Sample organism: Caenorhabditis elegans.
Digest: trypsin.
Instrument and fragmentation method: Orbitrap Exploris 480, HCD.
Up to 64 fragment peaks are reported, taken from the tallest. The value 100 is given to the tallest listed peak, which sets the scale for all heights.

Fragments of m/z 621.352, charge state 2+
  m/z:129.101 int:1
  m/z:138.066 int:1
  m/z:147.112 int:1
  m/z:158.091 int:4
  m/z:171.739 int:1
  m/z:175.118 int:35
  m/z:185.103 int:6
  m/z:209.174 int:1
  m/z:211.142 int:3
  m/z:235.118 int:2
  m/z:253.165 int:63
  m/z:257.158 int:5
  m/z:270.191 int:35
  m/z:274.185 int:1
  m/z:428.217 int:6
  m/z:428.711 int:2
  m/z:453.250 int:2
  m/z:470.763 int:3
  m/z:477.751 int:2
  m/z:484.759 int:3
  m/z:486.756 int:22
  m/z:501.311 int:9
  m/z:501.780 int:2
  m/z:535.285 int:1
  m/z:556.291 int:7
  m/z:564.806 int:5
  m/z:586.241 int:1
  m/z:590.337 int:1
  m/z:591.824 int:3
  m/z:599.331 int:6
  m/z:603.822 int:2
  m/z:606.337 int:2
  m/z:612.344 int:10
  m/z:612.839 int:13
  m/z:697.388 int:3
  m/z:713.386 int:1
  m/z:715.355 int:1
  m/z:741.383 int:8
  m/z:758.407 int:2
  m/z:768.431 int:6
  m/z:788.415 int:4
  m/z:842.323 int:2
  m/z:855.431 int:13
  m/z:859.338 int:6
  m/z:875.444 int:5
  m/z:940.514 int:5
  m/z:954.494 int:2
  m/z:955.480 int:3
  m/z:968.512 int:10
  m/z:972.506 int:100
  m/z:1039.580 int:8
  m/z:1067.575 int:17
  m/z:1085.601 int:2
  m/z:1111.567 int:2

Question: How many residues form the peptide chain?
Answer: 11 residues.

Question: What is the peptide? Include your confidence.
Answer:
#1 IRPSGTENIVR, secure

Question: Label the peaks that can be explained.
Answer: 175.118 = y1 +R, 274.185 = y2 +V, 501.311 = y4 +NI, 788.415 = y7 +GTE, 875.444 = y8 +S, 972.506 = y9 +P, 486.756 = y9++, 564.806 = y10++ +R, 270.191 = b2 +IR, 612.344 = b6, 741.383 = b7 +E, 855.431 = b8 +N, 428.217 = b8++, 968.512 = b9 +I, 484.759 = b9++, 1067.575 = b10 +V, 158.091 = y1-NH3, 257.158 = y2-NH3, 713.386 = y6-H2O, 954.494 = y9-H2O, 955.480 = y9-NH3, 477.751 = y9-H2O++, 1111.567 = y10-NH3, 556.291 = y10-NH3++, 253.165 = b2-NH3, 940.514 = a9, 1039.580 = a10, 612.839 = parent-NH3++, 586.241 = int. PSGTEN

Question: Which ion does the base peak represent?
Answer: What appears at m/z 972.506 is y9, namely the last 9 residues (PSGTENIVR), charge 1+.

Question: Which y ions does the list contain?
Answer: y1, y2, y4, y7, y8, y9 and y10.